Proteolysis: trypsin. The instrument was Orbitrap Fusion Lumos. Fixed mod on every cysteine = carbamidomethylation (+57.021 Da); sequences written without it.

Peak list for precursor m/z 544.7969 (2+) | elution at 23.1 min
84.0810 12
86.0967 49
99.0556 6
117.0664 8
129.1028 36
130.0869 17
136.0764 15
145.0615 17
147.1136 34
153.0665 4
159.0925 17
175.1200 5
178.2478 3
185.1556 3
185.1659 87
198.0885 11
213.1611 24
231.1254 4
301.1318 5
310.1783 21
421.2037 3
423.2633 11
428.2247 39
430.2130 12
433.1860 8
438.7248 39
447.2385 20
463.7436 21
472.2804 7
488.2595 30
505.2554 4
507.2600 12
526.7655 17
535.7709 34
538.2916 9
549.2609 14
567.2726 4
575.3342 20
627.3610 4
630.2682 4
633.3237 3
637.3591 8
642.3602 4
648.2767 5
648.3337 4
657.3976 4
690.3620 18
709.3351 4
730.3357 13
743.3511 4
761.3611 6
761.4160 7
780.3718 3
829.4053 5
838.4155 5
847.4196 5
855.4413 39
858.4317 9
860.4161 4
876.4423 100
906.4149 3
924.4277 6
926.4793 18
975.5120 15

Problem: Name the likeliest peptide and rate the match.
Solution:
- IVWDKHYK - 99%

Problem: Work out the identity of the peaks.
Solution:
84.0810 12 Imm-K-NH3
86.0967 49 Imm-L/I
99.0556 6 ?
117.0664 8 ?
129.1028 36 y1-H2O
130.0869 17 y1-NH3
136.0764 15 Imm-Y
145.0615 17 ?
147.1136 34 y1
153.0665 4 ?
159.0925 17 Imm-W
175.1200 5 ?
178.2478 3 ?
185.1556 3 ?
185.1659 87 a2
198.0885 11 ?
213.1611 24 b2
231.1254 4 ?
301.1318 5 internal HY
310.1783 21 y2
421.2037 3 ?
423.2633 11 ?
428.2247 39 ?
430.2130 12 y3-NH3
433.1860 8 ?
438.7248 39 y6 2+
447.2385 20 y3
463.7436 21 ?
472.2804 7 ?
488.2595 30 y7 2+
505.2554 4 ?
507.2600 12 ?
526.7655 17 ?
535.7709 34 ?
538.2916 9 ?
549.2609 14 ?
567.2726 4 internal WDKH
575.3342 20 y4
627.3610 4 ?
630.2682 4 ?
633.3237 3 ?
637.3591 8 ?
642.3602 4 b5
648.2767 5 ?
648.3337 4 ?
657.3976 4 ?
690.3620 18 y5
709.3351 4 ?
730.3357 13 ?
743.3511 4 ?
761.3611 6 ?
761.4160 7 b6-H2O
780.3718 3 ?
829.4053 5 ?
838.4155 5 ?
847.4196 5 ?
855.4413 39 ?
858.4317 9 y6-H2O
860.4161 4 ?
876.4423 100 y6
906.4149 3 ?
924.4277 6 ?
926.4793 18 ?
975.5120 15 y7

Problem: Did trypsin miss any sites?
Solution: The enzyme failed to cut after K5, giving a count of 1.

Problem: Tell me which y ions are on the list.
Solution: y1, y2, y3, y4, y5, y6 and y7.

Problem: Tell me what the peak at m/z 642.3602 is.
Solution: The ion at m/z 642.3602 is b5, corresponding to the first 5 residues (IVWDK), charge 1+.